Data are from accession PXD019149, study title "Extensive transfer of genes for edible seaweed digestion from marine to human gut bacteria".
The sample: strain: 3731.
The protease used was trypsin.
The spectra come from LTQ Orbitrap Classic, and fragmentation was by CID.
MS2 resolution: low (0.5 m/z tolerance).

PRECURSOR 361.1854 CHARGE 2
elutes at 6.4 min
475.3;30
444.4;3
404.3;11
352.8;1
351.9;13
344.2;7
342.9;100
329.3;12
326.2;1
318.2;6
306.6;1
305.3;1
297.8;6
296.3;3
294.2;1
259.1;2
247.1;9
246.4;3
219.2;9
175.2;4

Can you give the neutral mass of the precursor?
Neutral mass = 2 × (m/z − 1.00728) = 720.356 Da.

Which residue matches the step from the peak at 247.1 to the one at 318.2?
The residue mass of alanine (A) is 71.0, which matches the gap of 71.1.

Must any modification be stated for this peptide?
Yep: oxidation on M1.

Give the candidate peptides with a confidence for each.
M(ox)VAGTAR
Match probability: 0.95

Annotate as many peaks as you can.
* 475.3 = y5
* 329.3 = y3-H2O
* 404.3 = y4
* 219.2 = a2
* 247.1 = b2
* 318.2 = b3
* 175.2 = y1
* 246.4 = y2

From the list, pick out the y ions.
y1, y2, y4 and y5.